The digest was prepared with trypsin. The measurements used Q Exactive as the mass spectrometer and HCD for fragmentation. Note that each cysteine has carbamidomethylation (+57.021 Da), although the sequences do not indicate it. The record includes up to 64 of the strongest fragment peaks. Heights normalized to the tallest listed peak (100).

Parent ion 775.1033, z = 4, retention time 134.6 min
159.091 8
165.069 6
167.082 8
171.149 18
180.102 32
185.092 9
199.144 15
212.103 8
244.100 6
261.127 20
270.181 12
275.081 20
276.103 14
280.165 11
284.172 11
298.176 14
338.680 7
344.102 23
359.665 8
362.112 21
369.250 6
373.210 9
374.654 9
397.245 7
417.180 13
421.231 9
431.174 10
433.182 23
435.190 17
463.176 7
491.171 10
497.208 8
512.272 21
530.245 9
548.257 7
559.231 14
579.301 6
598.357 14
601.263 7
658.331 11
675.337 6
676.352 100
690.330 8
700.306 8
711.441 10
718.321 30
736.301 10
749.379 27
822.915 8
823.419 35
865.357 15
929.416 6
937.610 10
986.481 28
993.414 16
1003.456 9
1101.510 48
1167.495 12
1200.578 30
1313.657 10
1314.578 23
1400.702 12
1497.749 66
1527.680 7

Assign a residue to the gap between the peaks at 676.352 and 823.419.
Here the gap is 147.067, a match for phenylalanine (F) with its residue mass of 147.068.

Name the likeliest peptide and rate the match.
IM[Oxidation]SSPWM[Oxidation]QVCNSFPSLVDYFPGTHHK
Probability: 0.99
Close rivals: none found

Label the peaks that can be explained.
ion	m/z
y2	284.17
y3	421.23
y5	579.30
y6	676.35
y6(2+)	338.68
y7	823.42
y8	986.48
y9	1101.51
y10	1200.58
y11	1313.66
y12	1400.70
y13	1497.75
y13(2+)	749.38
y14(2+)	822.92
y17(2+)	1003.46
b2	261.13
b4	435.19
b6	718.32
b7	865.36
b8	993.41
b4-H2O	417.18
b6-H2O	700.31
b8-CH4SO	929.42
a6	690.33
int SP-H2O	167.08
int SP	185.09
int CN	275.08
int M[Oxidation]Q	276.10
int PSL-H2O	280.17
int PSL	298.18
int CNS-H2O	344.10
int CNS	362.11
int PSLV	397.25
int PWM[Oxidation]	431.17
int PSLVD	512.27
int PGTHH	530.25
int PWM[Oxidation]Q	559.23
int PSLVDY	675.34
W immonium	159.09

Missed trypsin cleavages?
None were missed.

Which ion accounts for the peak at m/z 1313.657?
Ion y11 is the peak at m/z 1313.657: the last 11 residues (LVDYFPGTHHK), charge 1+.

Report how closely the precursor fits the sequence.
The deviation from the calculated m/z of 775.1056 is -2.9 ppm.

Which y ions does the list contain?
y2, y3, y5, y6, y7, y8, y9, y10, y11, y12, y13, y14 and y17.